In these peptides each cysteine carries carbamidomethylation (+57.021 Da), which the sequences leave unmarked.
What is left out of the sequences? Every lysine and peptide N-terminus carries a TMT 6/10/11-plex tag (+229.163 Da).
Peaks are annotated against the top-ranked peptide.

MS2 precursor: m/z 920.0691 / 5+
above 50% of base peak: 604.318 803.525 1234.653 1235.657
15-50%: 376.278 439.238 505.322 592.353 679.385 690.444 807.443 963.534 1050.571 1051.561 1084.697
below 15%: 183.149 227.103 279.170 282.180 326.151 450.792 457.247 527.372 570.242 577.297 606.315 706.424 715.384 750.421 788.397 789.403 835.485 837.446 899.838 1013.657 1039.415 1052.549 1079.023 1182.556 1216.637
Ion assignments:
- 376.278: y1+
- 505.322: y2+
- 592.353: y3+
- 679.385: y4+
- 750.421: y5+
- 807.443: y6+
- 1182.556: y9+
- 1079.023: y19++
- 527.372: b3+
- 690.444: b4+
- 803.525: b5+
- 1013.657: b7+
- 1084.697: b8+
- 282.180: int. PIA
- 570.242: int. PEVED
- 577.297: int. PPPDAV
Rank 1: ALLYLPIAPEVEDPEENPYGPPPDAVPTSLMDEGASSEK
Certainty: fairly confident
Mods: only the fixed ones
Calculated monoisotopic mass: 4595.2923 Da
Precursor mass error: +3.7 ppm
Explained intensity: 38%
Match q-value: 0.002
Source protein: Retinoblastoma-binding protein 5 (Rbbp5, A6IC52)
Protein positions: 398-436

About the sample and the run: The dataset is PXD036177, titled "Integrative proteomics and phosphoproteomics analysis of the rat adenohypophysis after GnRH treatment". The sample derives from Rattus norvegicus. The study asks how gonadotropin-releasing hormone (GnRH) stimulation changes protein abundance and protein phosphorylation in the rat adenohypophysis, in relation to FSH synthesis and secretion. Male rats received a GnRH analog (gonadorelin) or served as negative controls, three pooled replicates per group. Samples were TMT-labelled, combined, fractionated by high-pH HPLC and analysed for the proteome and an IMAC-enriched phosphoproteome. Conditions of this sample: material: adenohypophysis; multiplexed conditions: negative control and GnRH (gonadorelin) treated. Proteins were digested with trypsin. Acquisition details: instrument Q Exactive HF, fragmentation HCD.